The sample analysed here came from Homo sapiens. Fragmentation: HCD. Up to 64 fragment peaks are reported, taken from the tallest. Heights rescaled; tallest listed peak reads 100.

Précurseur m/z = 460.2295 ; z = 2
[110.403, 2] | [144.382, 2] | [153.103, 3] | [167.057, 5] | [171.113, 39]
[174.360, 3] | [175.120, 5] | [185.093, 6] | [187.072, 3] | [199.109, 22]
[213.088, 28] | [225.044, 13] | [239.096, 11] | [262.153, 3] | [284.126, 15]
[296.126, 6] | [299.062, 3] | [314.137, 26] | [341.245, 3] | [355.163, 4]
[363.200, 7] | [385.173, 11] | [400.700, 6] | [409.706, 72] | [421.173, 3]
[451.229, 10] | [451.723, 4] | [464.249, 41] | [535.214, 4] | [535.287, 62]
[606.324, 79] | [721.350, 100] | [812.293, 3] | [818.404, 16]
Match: TPDAATTSR [confident, 99%]
Modified residues: none | Calculated monoisotopic mass: 918.4407 Da | Species: Homo sapiens | Measured neutral mass: 918.444 Da | Order not fixed by the main ion series: none
Assigned peaks: 171.113: a2, 175.120: y1, 185.093: int. PD-CO, 187.072: int. DA, 199.109: b2, 213.088: int. PD, 262.153: y2, 284.126: int. PDA, 296.126: b3-H2O, 314.137: b3, 355.163: int. PDAA, 363.200: y3, 385.173: b4, 400.700: y8-H2O^2, 409.706: y8^2, 451.229: precursor-H2O^2, 464.249: y4, 535.287: y5, 606.324: y6, 721.350: y7, 818.404: y8